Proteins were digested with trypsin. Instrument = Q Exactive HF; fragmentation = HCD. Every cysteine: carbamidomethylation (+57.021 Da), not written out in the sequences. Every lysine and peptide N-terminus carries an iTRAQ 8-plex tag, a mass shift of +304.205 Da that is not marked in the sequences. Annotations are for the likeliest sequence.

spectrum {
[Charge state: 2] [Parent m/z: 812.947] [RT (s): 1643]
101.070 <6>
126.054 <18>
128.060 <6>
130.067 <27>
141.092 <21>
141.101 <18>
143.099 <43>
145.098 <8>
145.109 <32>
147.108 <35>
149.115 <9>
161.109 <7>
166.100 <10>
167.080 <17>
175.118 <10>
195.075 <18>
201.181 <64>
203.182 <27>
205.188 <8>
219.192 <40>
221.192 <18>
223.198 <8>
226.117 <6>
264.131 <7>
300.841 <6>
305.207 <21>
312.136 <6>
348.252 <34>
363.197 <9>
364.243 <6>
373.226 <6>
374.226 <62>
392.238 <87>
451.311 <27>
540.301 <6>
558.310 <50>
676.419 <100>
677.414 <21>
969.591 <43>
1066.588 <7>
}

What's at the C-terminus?
Lysine, i.e. K.

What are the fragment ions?
y1 +K = 451.311, y3 +PQ = 676.419, y6 +PPV = 969.591, b1 +S = 392.238, b3-H3PO4 = 558.310, a1 = 364.243, Imm-Q = 101.070

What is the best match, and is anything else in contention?
SPS[Phospho]PPVPQK (high)

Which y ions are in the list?
y1, y3 and y6.

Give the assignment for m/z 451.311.
For m/z 451.311, the assignment is y1: the last residue (K), charge 1+.